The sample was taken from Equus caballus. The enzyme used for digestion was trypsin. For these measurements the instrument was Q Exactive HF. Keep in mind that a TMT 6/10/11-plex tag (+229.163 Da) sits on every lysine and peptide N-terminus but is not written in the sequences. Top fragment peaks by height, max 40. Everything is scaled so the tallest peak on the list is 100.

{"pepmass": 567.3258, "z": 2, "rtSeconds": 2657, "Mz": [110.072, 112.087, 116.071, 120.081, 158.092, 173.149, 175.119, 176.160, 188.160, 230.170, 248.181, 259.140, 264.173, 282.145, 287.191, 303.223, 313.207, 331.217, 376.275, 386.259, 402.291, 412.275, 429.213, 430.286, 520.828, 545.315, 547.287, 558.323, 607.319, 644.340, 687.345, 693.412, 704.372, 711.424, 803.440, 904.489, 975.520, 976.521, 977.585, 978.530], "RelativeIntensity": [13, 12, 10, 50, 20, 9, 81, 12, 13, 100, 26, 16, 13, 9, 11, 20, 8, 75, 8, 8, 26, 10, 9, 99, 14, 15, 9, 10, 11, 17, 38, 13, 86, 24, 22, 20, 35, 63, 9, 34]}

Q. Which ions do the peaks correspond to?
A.
- 175.119: y1
- 607.319: y5
- 704.372: y6
- 803.440: y7
- 331.217: b1
- 430.286: b2
- 711.424: b5
- 158.092: y1-NH3
- 259.140: y2-NH3
- 687.345: y6-NH3
- 412.275: b2-H2O
- 693.412: b5-H2O
- 303.223: a1
- 402.291: a2
- 558.323: precursor-H2O++
- 282.145: internal-PPS
- 429.213: internal-PPSF
- 112.087: imm(R-NH3)
- 120.081: imm(F)
- 230.170: tag ion

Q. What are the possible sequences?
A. TVPPSFTR (prob. 99%)